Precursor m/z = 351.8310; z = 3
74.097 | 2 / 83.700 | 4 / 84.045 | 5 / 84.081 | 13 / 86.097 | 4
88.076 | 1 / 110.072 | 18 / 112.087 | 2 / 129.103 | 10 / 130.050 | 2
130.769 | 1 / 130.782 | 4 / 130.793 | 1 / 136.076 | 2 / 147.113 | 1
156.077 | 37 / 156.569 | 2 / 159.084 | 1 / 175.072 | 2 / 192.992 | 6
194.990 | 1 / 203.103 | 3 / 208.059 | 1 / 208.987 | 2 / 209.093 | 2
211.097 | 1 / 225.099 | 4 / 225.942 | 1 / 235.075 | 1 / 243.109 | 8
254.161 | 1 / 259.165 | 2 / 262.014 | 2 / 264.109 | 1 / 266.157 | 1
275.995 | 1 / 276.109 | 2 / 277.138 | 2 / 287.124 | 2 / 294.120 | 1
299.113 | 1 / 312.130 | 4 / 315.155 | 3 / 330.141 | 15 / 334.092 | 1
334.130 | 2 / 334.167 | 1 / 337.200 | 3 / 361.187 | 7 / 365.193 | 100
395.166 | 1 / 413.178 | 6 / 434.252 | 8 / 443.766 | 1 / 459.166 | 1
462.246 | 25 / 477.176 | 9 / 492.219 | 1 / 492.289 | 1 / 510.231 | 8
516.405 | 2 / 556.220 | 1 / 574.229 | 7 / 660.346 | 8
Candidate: EPRPPM[+15.9949]SSH [0.99]
Calculated monoisotopic mass: 1052.4709 Da | Precursor error: +0.2 ppm | Share of listed intensity explained: 71% | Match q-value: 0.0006 | Measured neutral mass: 1052.471 Da | Order taken from the database: E1-P4
Fragment matches:
74.097 | 2 "n/a" / 83.700 | 4 "n/a" / 84.045 | 5 "imm E-H2O" / 84.081 | 13 "n/a" / 86.097 | 4 "n/a"
88.076 | 1 "n/a" / 110.072 | 18 "imm H" / 112.087 | 2 "imm R-NH3" / 129.103 | 10 "n/a" / 130.050 | 2 "n/a"
130.769 | 1 "n/a" / 130.782 | 4 "n/a" / 130.793 | 1 "n/a" / 136.076 | 2 "n/a" / 147.113 | 1 "n/a"
156.077 | 37 "y1+" / 156.569 | 2 "y3-H2O++" / 159.084 | 1 "n/a" / 175.072 | 2 "internal SS" / 192.992 | 6 "n/a"
194.990 | 1 "n/a" / 203.103 | 3 "n/a" / 208.059 | 1 "n/a" / 208.987 | 2 "n/a" / 209.093 | 2 "b2-H2O+"
211.097 | 1 "n/a" / 225.099 | 4 "y2-H2O+" / 225.942 | 1 "n/a" / 235.075 | 1 "internal M[+15.9949]S" / 243.109 | 8 "y2+"
254.161 | 1 "internal PR" / 259.165 | 2 "n/a" / 262.014 | 2 "n/a" / 264.109 | 1 "n/a" / 266.157 | 1 "n/a"
275.995 | 1 "n/a" / 276.109 | 2 "n/a" / 277.138 | 2 "n/a" / 287.124 | 2 "n/a" / 294.120 | 1 "n/a"
299.113 | 1 "n/a" / 312.130 | 4 "y3-H2O+" / 315.155 | 3 "n/a" / 330.141 | 15 "y3+" / 334.092 | 1 "n/a"
334.130 | 2 "n/a" / 334.167 | 1 "n/a" / 337.200 | 3 "n/a" / 361.187 | 7 "n/a" / 365.193 | 100 "b3-H2O+"
395.166 | 1 "n/a" / 413.178 | 6 "y4-CH4SO+" / 434.252 | 8 "n/a" / 443.766 | 1 "n/a" / 459.166 | 1 "y4-H2O+"
462.246 | 25 "b4-H2O+" / 477.176 | 9 "y4+" / 492.219 | 1 "n/a" / 492.289 | 1 "n/a" / 510.231 | 8 "y5-CH4SO+"
516.405 | 2 "n/a" / 556.220 | 1 "y5-H2O+" / 574.229 | 7 "y5+" / 660.346 | 8 "b6-CH4SO+"

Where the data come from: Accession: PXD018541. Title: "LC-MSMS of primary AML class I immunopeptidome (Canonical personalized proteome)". Species sampled: Homo sapiens. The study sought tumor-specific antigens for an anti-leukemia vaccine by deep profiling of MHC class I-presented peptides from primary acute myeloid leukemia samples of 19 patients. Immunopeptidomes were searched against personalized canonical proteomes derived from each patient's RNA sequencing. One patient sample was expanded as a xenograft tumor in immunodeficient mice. Enzyme: none (no digestion step). The peptides were measured on Q Exactive HF.